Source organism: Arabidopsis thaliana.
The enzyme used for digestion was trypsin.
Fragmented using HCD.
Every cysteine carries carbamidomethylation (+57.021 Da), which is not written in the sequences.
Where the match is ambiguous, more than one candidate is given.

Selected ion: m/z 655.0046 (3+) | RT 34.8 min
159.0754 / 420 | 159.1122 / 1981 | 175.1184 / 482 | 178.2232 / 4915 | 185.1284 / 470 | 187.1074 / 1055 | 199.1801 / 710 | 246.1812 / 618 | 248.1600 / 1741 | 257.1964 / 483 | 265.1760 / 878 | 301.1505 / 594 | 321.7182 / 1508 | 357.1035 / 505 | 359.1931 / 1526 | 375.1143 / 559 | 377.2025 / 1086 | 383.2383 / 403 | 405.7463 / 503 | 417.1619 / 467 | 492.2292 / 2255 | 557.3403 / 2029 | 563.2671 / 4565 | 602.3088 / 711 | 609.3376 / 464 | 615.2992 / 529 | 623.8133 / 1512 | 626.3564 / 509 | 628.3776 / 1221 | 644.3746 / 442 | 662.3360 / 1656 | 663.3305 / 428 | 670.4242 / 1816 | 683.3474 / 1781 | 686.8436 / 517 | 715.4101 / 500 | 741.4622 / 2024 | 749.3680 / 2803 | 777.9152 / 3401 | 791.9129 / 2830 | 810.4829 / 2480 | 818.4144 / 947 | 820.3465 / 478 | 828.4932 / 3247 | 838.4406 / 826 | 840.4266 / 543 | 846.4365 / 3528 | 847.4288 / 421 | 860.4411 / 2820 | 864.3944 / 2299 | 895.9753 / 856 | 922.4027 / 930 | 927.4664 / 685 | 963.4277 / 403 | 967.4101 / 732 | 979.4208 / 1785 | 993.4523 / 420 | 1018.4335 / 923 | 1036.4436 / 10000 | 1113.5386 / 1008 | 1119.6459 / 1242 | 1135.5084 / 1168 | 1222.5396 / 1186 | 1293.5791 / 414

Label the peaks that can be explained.
1036.4436 is y10, 563.2671 is y5, 828.4932 is b9, 749.3680 is y7, 810.4829 is b9-H2O, 864.3944 is y8, 492.2292 is y4, 557.3403 is b6, 741.4622 is b8, 159.1122 is internal-SV-CO, 670.4242 is b7, 979.4208 is y9, 248.1600 is y2, 662.3360 is y6, 359.1931 is y3-H2O, 1222.5396 is y12, 1135.5084 is y11, 377.2025 is y3, 187.1074 is internal-SV, 1018.4335 is y10-H2O, 301.1505 is internal-GGSV, 375.1143 is internal-GDDS, 405.7463 is b9-H2O 2+, 257.1964 is b2, 185.1284 is internal-LA, 417.1619 is internal-DDSV, 159.0754 is internal-AS, 1293.5791 is y13

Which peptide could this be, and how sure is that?
#1 KKGGSVLASVGDDSVADETK (secure)

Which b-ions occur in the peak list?
b2, b6, b7, b8 and b9.

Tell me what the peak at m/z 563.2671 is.
Assignment for m/z 563.2671: y5, i.e. the last 5 residues (ADETK), charge 1+.